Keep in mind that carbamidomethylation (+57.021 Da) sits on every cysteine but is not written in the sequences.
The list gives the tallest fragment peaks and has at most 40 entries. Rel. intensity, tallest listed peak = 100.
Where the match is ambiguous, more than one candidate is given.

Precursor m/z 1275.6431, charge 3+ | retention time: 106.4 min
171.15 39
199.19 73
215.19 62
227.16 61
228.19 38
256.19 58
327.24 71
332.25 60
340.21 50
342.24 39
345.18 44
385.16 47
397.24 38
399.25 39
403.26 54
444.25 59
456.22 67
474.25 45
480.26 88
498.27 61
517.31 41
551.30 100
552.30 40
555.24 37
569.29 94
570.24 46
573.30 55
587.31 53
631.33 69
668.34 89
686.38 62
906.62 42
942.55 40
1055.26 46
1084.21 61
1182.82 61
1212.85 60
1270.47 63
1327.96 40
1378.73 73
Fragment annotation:
215.19	a2
332.25	y4
340.21	b3-H2O
397.24	b4-H2O
403.26	y5
498.27	b5-H2O
517.31	y6
569.29	b6-H2O
570.24	b6-H2O isotope
587.31	b6
631.33	y7
668.34	b7-H2O
686.38	b7
942.55	y10
1055.26	y21²⁺
1212.85	y24²⁺
1270.47	y25²⁺
1327.96	y26²⁺
Peptide call: EIDGTAVVADVTDDESVNALAAQLDRVDVLVNNAGGAK [0.90]
Formula: C160H266N46O62 | Monoisotopic mass: 3823.9076 Da | Error: -0.0 ppm | Intensity explained: 45% | Cleavages seen: 11 of 37 | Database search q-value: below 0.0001 | Protein match: Short-chain dehydrogenase/reductase SDR (MSMEI_0908, I7FEW0) | Protein positions: 51-88 | Organism: Mycolicibacterium smegmatis | Residues whose order the peaks leave open: E1-A6, V8-T12, E15-V17, N18-D28, V29-V31, G35-K38

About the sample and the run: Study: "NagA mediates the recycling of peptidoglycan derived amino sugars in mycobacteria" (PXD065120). organism=Mycolicibacterium smegmatis. Conditions of this sample: material: whole cells; medium: Middlebrook 7H9; time: mid-exponential phase (OD600 0.8); genotype: nagA deletion mutant. The sample was digested using trypsin. Spectrometer: Orbitrap Fusion. Low-resolution MS/MS; allow 0.5 m/z on fragment masses.